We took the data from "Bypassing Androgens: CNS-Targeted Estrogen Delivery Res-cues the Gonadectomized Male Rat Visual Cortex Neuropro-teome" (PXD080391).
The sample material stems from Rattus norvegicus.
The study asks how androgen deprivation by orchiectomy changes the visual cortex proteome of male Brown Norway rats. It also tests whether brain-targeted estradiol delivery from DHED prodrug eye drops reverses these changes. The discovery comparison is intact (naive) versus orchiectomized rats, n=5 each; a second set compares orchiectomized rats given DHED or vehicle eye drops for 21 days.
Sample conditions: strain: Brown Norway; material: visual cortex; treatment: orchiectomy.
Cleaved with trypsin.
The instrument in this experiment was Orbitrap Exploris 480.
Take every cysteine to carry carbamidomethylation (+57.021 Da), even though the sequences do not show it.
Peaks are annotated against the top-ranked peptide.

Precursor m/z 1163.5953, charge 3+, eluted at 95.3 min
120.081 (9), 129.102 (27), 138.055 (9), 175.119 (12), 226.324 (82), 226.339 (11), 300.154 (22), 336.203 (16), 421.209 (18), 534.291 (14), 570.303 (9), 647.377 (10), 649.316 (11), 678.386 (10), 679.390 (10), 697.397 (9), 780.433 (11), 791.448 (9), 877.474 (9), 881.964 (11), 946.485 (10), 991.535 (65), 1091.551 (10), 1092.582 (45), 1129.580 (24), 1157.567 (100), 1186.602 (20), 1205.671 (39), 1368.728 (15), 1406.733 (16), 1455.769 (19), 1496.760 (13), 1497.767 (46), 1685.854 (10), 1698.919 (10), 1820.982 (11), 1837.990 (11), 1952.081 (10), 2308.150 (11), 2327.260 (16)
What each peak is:
120.081: imm(F)
175.119: y1
421.209: internal EPPP
534.291: internal PPPEL
570.303: y4
647.377: internal PPPELL
780.433: y6
991.535: y8
1092.582: y9
1129.580: a10
1157.567: b10
1205.671: y10
1368.728: y11
1455.769: y12
1685.854: y14
Best candidate: INSQRPFNAEPPPELLTESYITPNPIFFTR
Match probability: 90%
Alternative assignments: -
Formula: C161H242N40O47
Bond coverage: 10 of 29
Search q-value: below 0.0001
Measured neutral mass: 3487.764 Da
Residues whose order the peaks leave open: I1-E10, P11-L16, T17-E18, P23-N24, P25-I26, F27-T29